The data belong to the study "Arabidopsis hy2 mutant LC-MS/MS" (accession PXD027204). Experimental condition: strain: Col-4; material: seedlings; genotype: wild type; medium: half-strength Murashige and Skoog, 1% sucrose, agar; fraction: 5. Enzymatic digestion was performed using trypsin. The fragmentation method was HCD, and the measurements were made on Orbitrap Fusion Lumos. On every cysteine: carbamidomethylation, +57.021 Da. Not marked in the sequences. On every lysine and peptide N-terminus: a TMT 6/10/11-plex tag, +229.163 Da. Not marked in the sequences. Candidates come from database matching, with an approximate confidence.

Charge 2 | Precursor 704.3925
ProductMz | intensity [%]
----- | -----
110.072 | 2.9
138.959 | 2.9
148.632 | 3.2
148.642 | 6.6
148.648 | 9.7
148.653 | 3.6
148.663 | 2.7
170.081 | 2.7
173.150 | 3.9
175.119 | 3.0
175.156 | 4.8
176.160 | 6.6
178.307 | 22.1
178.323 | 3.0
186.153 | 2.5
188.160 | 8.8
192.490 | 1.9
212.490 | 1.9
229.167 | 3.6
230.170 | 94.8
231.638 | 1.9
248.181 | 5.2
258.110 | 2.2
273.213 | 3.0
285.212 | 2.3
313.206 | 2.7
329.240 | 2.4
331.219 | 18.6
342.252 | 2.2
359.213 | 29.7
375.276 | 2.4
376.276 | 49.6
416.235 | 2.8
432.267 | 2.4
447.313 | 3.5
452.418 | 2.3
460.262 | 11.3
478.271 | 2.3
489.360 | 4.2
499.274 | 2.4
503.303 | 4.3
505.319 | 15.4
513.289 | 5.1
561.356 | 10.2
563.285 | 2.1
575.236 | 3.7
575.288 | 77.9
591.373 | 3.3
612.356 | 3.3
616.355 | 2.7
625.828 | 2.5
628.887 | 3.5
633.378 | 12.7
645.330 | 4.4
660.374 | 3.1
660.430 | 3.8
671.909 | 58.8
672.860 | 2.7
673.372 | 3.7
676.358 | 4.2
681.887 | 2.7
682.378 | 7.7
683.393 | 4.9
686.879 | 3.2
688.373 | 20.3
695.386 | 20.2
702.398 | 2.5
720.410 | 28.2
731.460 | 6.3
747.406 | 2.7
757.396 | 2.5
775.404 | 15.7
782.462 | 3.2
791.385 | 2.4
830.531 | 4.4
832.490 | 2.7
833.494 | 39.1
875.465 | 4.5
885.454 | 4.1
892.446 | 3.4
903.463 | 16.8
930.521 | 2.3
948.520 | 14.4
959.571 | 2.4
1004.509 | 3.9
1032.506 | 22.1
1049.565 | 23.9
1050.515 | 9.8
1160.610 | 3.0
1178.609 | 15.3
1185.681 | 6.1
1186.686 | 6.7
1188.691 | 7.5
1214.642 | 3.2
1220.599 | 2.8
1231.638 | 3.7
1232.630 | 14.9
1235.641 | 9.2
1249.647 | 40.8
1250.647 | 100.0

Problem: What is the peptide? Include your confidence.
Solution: ETDLSQEK
How sure: 0.99

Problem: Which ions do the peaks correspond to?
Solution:
376.276  y(1)
505.319  y(2)
633.378  y(3)
720.410  y(4)
833.494  y(5)
948.520  y(6)
1049.565  y(7)
359.213  b(1)
460.262  b(2)
575.288  b(3)
688.373  b(4)
775.404  b(5)
903.463  b(6)
1032.506  b(7)
616.355  y(3)-NH3
702.398  y(4)-H2O
757.396  b(5)-H2O
885.454  b(6)-H2O
331.219  a(1)
432.267  a(2)
660.374  a(4)
747.406  a(5)
875.465  a(6)
1004.509  a(7)
695.386  p-H2O++
258.110  QE internal
230.170  cleaved tag

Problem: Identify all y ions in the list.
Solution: y1, y2, y3, y4, y5, y6 and y7.

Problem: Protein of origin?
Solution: Aminopeptidase M1 (APM1, Q8VZH2), residues 734 to 741; it is shared, with other genes numbering 1.

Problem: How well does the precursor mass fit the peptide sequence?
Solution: We calculate m/z 704.3902, so the error is +3.2 ppm.

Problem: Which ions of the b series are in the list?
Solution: b1, b2, b3, b4, b5, b6 and b7.